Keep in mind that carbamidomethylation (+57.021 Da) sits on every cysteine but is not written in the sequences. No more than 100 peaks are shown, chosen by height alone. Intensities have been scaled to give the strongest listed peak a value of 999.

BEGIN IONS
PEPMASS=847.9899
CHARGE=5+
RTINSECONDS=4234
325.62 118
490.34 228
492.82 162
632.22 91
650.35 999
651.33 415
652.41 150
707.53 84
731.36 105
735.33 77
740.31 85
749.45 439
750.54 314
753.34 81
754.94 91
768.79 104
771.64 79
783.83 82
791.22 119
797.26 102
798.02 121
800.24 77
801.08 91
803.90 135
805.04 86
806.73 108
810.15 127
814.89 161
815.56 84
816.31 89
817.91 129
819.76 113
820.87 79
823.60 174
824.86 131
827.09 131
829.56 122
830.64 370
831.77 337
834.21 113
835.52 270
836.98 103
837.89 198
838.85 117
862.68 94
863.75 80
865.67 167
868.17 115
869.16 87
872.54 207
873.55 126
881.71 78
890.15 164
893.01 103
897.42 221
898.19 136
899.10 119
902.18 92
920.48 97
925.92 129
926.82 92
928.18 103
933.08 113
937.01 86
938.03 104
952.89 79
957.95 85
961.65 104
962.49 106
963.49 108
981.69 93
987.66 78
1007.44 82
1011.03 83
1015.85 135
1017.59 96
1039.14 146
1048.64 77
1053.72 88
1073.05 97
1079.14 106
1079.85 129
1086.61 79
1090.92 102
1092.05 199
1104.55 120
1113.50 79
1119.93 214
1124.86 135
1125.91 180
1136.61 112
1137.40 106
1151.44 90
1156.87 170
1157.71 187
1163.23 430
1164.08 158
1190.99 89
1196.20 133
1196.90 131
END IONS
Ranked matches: no confident match

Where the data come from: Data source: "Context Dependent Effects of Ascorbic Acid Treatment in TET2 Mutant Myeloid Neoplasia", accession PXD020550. Species of origin: Homo sapiens. Cleaved with trypsin. Fragmentation by CID; spectra measured on LTQ Orbitrap Elite. Fragments were measured at unit resolution, so match them within 0.5 m/z.